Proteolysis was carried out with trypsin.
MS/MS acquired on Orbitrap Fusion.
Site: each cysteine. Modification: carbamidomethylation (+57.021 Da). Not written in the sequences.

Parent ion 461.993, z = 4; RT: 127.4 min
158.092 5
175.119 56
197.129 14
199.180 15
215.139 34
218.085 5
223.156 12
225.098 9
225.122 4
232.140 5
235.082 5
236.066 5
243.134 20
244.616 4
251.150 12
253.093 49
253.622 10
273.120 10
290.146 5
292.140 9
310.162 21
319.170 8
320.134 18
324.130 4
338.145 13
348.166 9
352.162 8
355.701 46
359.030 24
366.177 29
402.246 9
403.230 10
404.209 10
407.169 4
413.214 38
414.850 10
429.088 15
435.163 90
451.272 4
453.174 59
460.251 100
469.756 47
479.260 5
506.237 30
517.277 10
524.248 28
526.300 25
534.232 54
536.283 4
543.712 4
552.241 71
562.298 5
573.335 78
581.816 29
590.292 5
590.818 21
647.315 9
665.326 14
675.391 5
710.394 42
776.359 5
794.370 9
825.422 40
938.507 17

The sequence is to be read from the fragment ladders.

Precursor neutral mass is 1843.943 Da (m/z 461.993, charge state 4+).

y series, reading in from the C-terminus, initial value water plus a proton (19.018):
y1 175.119: +156.101 = R
y2 290.146: +115.027 = D
y3 403.230: +113.084 = L/I
y4 460.251: +57.021 = G
y5 573.335: +113.084 = L/I
y6 710.394: +137.059 = H
y7 825.422: +115.028 = D
y8 938.507: +113.085 = L/I
MH+ exceeds the last y ion by 906.44, corresponding to a gap that this step does not resolve

Starting from a proton (1.007), the b series reads from the N-terminus:
b? 338.145: +337.138 = a gap that this step does not resolve
b? 453.174: +115.029 = D
b? 552.241: +99.067 = V
b? 665.326: +113.085 = L/I
b? 794.370: +129.044 = E

Across the two ladders, b 794.370 to the complement of y 938.507: 113.08 = L/I

Putting the steps together: [337.138]DVLELLDHLGLDR. This is not a full sequence. Leu and Ile weigh the same, so both are written L.

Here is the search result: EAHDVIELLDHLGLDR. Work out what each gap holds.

337.138 Da is EAH, whose residues add up to 337.139.
Peptide mass: 1843.943 Da (calculated).

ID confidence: 99%
Annotation: 460.25: y(4)+ | 435.16: b(4)-H2O+ | 573.34: y(5)+ | 552.24: b(5)+ | 453.17: b(4)+ | 175.12: y(1)+ | 534.23: b(5)-H2O+ | 253.09: int(HD) | 469.76: y(8)++ | 355.70: y(6)++ | 710.39: y(6)+ | 825.42: y(7)+ | 413.21: y(7)++ | 215.14: int(IE-CO) | 581.82: y(10)-H2O++ | 366.18: int(LDH) | 524.25: a(5)+ | 526.30: y(9)++ | 590.82: y(10)++ | 243.13: int(IE) | 320.13: b(3)-H2O+ | 938.51: y(8)+ | 665.33: b(6)+ | 338.15: b(3)+ | 223.16: int(HL-CO) | 251.15: int(HL) | 403.23: y(3)+ | 404.21: y(7)-H2O++ | 273.12: y(2)-NH3+ | 647.32: b(6)-H2O+ | 225.10: int(HD-CO) | 794.37: b(7)+ | 352.16: int(HDV) | 479.26: int(LLDH) | 158.09: y(1)-NH3+ | 218.09: b(4)-H2O++ | 290.15: y(2)+ | 776.36: b(7)-H2O+ | 225.12: int(IE-H2O) | 324.13: int(AHD)